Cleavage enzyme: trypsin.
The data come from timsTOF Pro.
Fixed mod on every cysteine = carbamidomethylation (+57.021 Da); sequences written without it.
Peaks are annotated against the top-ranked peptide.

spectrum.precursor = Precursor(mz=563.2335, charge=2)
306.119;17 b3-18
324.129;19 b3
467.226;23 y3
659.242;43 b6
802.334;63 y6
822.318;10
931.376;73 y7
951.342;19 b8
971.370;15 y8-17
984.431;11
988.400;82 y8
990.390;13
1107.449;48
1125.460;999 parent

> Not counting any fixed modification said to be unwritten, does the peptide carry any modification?
The answer is no.

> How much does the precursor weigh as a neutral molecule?
Mass (neutral) 1124.452 Da, computed as (m/z − 1.00728) × 2.

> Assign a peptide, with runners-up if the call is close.
HGEGYDYER (very strong, 99%)

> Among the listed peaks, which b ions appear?
b3, b6 and b8.

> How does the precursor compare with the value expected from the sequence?
That is an error of +0.1 ppm, since the calculated m/z is 563.2334.

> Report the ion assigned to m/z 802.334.
The ion y6 accounts for m/z 802.334: the last 6 residues (GYDYER), charge 1+.

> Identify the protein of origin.
Alkaline phosphatase (CCNA_02545, A0A0H3CCE1), residues 358 to 366.